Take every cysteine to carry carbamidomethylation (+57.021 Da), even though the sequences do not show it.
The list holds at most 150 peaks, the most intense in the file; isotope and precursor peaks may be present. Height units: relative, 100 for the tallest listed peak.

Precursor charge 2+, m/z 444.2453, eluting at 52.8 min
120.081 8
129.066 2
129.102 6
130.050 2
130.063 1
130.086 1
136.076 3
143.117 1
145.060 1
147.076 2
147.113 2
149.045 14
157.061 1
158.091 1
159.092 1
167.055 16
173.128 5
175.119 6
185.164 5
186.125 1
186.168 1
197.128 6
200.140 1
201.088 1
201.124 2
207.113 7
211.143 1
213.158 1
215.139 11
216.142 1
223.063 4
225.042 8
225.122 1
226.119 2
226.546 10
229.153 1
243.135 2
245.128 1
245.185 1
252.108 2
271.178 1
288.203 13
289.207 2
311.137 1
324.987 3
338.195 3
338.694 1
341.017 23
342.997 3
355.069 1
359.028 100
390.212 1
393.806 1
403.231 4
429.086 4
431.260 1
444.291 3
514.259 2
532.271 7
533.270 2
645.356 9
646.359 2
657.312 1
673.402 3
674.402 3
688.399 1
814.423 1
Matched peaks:
y_1	175.119
y_2	288.203
y_4	532.271
y_5	645.356
b_2	243.135
y_1-NH3	158.091
y_2-NH3	271.178
y_4-H2O	514.259
b_2-H2O	225.122
a_2	215.139
a_2 iso1	216.142
y_2 iso1	289.207
y_4 iso1	533.270
y_5 iso1	646.359
Interpretation: EILDEIR
Estimated confidence: possible, 45%
Close rivals: EIIDEIR [possible, 45%]
Measured neutral mass: 886.476 Da

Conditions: The sample comes from Fervidobacterium changbaicum. Sample conditions: strain: CBS-1; genome: CP026721. Cleaved with trypsin. Measurements were performed with Orbitrap Exploris 480 as the instrument.